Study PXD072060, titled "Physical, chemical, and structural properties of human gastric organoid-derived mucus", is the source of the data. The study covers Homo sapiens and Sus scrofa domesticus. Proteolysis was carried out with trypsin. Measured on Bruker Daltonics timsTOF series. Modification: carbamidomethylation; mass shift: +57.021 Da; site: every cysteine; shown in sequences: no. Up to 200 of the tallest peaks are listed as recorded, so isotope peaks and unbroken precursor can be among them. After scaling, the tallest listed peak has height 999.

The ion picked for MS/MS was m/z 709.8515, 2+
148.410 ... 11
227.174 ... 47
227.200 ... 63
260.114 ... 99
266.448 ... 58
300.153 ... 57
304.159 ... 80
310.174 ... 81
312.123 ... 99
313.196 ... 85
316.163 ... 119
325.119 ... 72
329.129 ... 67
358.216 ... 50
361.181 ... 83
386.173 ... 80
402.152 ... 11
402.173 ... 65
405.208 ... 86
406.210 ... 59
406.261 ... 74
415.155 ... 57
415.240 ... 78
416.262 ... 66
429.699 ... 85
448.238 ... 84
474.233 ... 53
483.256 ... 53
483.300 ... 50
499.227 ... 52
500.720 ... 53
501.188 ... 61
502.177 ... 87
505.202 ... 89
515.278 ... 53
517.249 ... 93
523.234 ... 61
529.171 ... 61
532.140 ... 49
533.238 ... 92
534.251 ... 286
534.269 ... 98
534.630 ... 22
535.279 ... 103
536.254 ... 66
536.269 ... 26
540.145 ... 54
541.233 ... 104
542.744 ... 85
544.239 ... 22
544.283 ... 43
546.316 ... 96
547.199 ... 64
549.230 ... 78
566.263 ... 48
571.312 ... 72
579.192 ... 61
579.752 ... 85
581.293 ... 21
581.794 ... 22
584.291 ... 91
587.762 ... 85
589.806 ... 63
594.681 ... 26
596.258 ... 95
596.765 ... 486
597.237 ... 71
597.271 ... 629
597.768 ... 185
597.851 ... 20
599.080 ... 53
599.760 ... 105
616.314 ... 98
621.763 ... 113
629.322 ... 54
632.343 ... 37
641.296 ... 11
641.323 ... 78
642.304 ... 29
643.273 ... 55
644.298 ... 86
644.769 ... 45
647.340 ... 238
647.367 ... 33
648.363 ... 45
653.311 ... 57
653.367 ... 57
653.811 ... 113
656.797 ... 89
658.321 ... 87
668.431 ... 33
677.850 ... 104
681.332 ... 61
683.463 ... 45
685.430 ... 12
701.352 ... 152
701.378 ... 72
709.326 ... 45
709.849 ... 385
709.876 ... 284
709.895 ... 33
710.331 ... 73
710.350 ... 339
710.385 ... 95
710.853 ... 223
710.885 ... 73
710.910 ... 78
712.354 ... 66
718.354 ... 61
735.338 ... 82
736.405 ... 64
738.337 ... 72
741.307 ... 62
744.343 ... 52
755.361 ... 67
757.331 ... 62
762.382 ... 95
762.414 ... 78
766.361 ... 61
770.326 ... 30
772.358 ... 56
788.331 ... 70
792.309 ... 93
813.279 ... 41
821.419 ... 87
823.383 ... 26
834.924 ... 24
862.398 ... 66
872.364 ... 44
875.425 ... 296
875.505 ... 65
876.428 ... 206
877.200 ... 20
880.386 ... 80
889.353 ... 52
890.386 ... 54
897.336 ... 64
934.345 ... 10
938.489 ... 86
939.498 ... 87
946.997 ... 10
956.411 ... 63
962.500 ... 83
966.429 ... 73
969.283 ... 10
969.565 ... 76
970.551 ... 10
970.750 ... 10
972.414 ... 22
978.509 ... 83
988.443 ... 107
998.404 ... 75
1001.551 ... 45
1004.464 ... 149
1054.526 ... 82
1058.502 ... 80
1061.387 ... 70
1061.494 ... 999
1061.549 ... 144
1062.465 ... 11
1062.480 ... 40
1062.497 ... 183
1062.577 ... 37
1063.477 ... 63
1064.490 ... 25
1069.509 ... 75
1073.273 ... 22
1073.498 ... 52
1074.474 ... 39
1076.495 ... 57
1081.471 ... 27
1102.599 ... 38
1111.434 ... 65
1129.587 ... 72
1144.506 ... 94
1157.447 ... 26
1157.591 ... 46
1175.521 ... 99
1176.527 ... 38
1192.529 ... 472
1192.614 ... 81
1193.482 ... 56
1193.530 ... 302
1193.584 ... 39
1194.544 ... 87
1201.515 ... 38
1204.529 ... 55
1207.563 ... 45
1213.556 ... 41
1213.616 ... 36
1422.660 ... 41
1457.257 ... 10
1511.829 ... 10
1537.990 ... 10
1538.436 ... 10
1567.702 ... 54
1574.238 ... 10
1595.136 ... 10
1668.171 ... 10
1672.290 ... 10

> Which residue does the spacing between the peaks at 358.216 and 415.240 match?
The gap comes to 57.024. The residue that fits is glycine (G), residue mass 57.021.

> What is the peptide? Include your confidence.
* LLMGENNLETER, near certain

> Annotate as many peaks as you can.
* 304.159 = y2
* 405.208 = y3
* 534.251 = y4
* 647.340 = y5
* 875.425 = y7
* 1004.464 = y8
* 1061.494 = y9
* 1192.529 = y10
* 596.765 = y10++
* 653.311 = y11++
* 227.174 = b2
* 358.216 = b3
* 415.240 = b4
* 544.283 = b5
* 658.321 = b6
* 772.358 = b7
* 629.322 = y5-H2O
* 744.343 = y6-NH3
* 429.699 = y7-NH3++
* 1175.521 = y10-NH3
* 587.762 = y10-H2O++
* 644.298 = y11-H2O++
* 641.296 = b6-NH3
* 709.849 = p++
* 415.155 = int(GENN)
* 597.271 = y10++ isotope
* 597.768 = y10++ 2nd isotope
* 876.428 = y7 isotope
* 1176.527 = y10-NH3 isotope
* 1193.530 = y10 isotope